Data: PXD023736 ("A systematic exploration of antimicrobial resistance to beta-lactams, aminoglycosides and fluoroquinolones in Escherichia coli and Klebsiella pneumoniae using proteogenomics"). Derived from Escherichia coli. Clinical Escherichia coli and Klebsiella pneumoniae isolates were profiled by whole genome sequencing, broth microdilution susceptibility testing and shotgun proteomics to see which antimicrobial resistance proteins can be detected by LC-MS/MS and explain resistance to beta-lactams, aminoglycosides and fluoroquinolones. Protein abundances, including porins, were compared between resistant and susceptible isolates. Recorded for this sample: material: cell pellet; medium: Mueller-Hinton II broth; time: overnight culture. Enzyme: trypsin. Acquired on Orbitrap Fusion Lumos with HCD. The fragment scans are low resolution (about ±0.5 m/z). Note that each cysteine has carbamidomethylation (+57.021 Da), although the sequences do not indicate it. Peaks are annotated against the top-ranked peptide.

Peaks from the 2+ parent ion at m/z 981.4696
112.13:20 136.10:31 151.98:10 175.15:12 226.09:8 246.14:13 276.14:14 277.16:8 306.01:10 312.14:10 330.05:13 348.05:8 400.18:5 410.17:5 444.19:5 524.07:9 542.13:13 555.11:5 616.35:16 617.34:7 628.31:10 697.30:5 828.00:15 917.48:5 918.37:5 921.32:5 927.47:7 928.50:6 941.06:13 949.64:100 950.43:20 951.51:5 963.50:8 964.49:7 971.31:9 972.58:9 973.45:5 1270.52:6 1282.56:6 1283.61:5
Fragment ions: 175.15 [y1] | 246.14 [y2] | 616.35 [y5] | 917.48 [y15^2] | 400.18 [b3] | 628.31 [b5] | 971.31 [b8] | 226.09 [b2-H2O] | 972.58 [p-H2O^2] | 617.34 [y5 M+1]
Candidates, best first:
1. KDRLDNNDM[Oxidation]IDQLEAR (fairly confident, 90%)
Molecular formula: C78H132N26O31S
Intensity explained: 20%
Backbone bonds with an ion: 7 of 15
From protein: 4-hydroxy-3-methylbut-2-en-1-yl diphosphate synthase (flavodoxin) (ispG, P62622)
Residues: 336-351
Species: Escherichia coli